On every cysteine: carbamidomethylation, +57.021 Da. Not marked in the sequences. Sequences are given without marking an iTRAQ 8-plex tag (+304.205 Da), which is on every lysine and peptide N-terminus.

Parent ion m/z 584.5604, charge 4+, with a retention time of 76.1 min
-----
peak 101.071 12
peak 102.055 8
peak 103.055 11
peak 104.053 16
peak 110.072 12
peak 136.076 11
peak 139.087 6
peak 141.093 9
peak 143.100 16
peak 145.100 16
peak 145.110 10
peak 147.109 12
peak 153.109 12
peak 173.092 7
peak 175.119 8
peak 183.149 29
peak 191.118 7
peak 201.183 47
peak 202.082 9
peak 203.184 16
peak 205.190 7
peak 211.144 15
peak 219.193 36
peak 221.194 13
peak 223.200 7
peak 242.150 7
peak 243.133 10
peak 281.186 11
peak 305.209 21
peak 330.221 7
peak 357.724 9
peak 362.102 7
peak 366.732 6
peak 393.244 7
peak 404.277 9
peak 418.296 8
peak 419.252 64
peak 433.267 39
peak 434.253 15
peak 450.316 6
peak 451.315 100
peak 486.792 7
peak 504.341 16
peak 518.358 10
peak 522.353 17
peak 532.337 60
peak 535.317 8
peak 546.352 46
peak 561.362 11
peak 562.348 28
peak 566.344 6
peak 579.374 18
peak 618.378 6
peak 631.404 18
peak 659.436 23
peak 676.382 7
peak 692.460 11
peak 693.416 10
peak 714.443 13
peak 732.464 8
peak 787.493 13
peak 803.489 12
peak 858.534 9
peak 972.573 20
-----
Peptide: NLVTAFSNMDDMLQK
Confidence: firm
Lower-ranked matches: none close
Theoretical neutral mass: 2334.2173 Da
Precursor mass error: -2.1 ppm
Intensity explained: 39%
Bond coverage: 8 of 14
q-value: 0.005
Organism: Homo sapiens
Neutral mass: 2334.212 Da
Order not fixed by the main ion series: F6-M12
Interpreted peaks: 101.071 is Q immonium, 104.053 is M immonium, 305.209 is tag ion, 362.102 is internal MDD, 419.252 is b1, 451.315 is y1, 504.341 is a2, 532.337 is b2, 561.362 is y2-H2O, 562.348 is y2-NH3, 579.374 is y2, 631.404 is b3, 692.460 is y3, 714.443 is b4-H2O, 732.464 is b4, 803.489 is b5

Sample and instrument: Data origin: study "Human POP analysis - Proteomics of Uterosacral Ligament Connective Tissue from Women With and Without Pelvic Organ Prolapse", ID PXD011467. Taxonomy: Homo sapiens. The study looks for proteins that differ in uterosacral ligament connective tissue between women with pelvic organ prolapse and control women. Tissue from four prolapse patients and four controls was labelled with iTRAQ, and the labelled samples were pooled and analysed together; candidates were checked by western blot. The sample: material: uterosacral ligament connective tissue. Proteins were cut into peptides with trypsin. Instrument used: Q Exactive.